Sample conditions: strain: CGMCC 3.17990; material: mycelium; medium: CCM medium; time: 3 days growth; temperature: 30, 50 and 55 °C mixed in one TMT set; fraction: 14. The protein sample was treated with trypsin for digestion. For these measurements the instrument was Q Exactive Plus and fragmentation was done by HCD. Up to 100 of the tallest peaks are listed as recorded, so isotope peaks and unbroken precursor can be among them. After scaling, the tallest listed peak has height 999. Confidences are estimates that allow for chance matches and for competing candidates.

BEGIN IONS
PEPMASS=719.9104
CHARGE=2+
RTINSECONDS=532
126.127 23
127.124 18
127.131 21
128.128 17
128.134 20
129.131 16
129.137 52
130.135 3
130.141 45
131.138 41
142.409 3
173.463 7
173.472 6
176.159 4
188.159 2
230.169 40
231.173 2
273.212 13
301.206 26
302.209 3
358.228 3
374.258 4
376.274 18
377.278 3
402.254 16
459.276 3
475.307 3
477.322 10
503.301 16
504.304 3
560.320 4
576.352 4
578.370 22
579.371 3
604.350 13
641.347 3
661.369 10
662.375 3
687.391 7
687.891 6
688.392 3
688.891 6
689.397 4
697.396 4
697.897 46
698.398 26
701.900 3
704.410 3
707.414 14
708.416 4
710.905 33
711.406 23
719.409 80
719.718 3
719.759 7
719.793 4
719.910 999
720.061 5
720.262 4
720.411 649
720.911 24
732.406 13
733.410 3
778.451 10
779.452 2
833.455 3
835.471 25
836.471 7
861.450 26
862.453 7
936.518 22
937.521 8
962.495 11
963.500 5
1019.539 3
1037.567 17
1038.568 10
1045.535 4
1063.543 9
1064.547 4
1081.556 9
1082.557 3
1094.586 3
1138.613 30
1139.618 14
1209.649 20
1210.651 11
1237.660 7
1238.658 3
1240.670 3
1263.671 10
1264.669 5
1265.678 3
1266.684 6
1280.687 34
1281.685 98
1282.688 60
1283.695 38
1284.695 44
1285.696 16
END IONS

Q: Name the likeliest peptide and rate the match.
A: [TMT6plex]-ATTTGAETTK[TMT6plex]
Posterior probability: 99%

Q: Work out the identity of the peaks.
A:
y1: 376.274
y2: 477.322
y3: 578.370
y4: 707.414
y5: 778.451
y6: 835.471
y7: 936.518
y8: 1037.567
y9: 1138.613
b1: 301.206
b2: 402.254
b3: 503.301
b4: 604.350
b5: 661.369
b6: 732.406
b7: 861.450
b8: 962.495
b9: 1063.543
y4-H2O: 689.397
b9-H2O: 1045.535
a1: 273.212
a2: 374.258
a3: 475.307
a4: 576.352
a6: 704.410
a7: 833.455
parent-H2O^2: 710.905
parent^2: 719.910
intact tag: 230.169
reporter ion: 126.127
reporter ion: 127.124
reporter ion: 127.131
reporter ion: 128.128
reporter ion: 128.134
reporter ion: 129.131
reporter ion: 129.137
reporter ion: 130.135
reporter ion: 130.141
reporter ion: 131.138
intact tag M+1: 231.173
b1 M+1: 302.209
y1 M+1: 377.278
b3 M+1: 504.304
y3 M+1: 579.371
b5 M+1: 662.375
y4 M+1: 708.416
parent-H2O^2 M+1: 711.406
parent^2 M+1: 720.411
parent^2 M+2: 720.911
b6 M+1: 733.410
y5 M+1: 779.452
y6 M+1: 836.471
b7 M+1: 862.453
y7 M+1: 937.521
b8 M+1: 963.500
y8 M+1: 1038.568
b9 M+1: 1064.547
y9 M+1: 1139.618

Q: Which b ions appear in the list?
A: b1, b2, b3, b4, b5, b6, b7, b8 and b9.

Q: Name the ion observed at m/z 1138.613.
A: The identity of the m/z 1138.613 peak is y9: the last 9 residues (TTTGAETTK), charge 1+.

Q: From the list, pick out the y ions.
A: y1, y2, y3, y4, y5, y6, y7, y8 and y9.